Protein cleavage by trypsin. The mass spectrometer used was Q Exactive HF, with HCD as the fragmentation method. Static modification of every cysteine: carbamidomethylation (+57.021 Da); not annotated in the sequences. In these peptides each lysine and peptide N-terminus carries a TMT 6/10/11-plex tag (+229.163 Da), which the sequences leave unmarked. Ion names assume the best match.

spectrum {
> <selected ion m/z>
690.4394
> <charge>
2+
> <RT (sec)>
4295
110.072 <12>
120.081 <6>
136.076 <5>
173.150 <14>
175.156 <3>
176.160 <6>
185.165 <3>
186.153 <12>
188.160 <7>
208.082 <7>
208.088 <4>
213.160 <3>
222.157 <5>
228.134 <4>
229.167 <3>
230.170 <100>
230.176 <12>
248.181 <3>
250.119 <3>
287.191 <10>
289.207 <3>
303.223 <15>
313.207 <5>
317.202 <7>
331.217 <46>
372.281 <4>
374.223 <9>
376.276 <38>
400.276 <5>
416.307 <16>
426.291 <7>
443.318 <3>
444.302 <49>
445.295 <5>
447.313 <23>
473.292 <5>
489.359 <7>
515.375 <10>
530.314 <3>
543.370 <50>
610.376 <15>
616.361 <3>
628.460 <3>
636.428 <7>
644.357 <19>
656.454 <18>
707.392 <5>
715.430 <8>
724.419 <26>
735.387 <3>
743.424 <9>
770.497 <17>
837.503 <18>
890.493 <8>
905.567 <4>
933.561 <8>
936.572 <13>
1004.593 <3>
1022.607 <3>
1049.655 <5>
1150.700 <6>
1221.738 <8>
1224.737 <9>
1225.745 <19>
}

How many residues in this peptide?
It has 8 residues.

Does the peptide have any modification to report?
No.

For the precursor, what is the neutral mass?
That works out to 1378.864 Da: (m/z − 1.00728) × 2.

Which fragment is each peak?
376.28 y1+ +K, 447.31 y2+ +A, 610.38 y3+ +Y, 724.42 y4+ +N, 837.50 y5+ +I, 936.57 y6+ +V, 1049.66 y7+ +I, 331.22 b1+ +T, 444.30 b2+ +I, 543.37 b3+ +V, 656.45 b4+ +I, 770.50 b5+ +N, 933.56 b6+ +Y, 1004.59 b7+ +A, 707.39 y4-NH3+, 426.29 b2-H2O+, 303.22 a1+, 416.31 a2+, 515.38 a3+, 628.46 a4+, 905.57 a6+, 185.17 internal-IV-CO, 213.16 internal-IV, 228.13 internal-IN, 136.08 imm. Y, 230.17 cleaved tag

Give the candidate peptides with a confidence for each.
1. TIVINYAK	0.99
Likely also present: SGVGNVFIK, 2+, precursor 689.93. Ions: 374.22 b2+, 473.29 b3+, 489.36 y2+, 530.31 b4+, 636.43 y3+, 644.36 b5+, 743.42 b6+, 890.49 b7+